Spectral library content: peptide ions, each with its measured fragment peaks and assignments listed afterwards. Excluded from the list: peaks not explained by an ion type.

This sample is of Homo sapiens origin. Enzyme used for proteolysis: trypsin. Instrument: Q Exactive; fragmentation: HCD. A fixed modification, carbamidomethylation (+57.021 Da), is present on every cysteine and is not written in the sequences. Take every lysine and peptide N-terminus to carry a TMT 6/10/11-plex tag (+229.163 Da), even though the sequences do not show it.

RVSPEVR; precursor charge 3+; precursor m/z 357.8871
158.092 26 y1-NH3
175.119 79 y1
193.640 23 b1(2+)
199.108 6 internal-PE-CO
227.103 16 internal-PE
230.170 42 cleaved tag
250.645 25 y4(2+)
257.160 21 y2-NH3
274.187 100 y2
286.689 28 b3(2+)
385.220 15 y3-H2O
386.270 5 b1
399.737 70 b5(2+)
403.230 27 y3
468.313 21 b2-NH3
500.282 51 y4
555.347 27 b3-NH3
587.314 19 y5
686.382 14 y6
798.462 5 b5
Assignment confidence: almost certain, 99%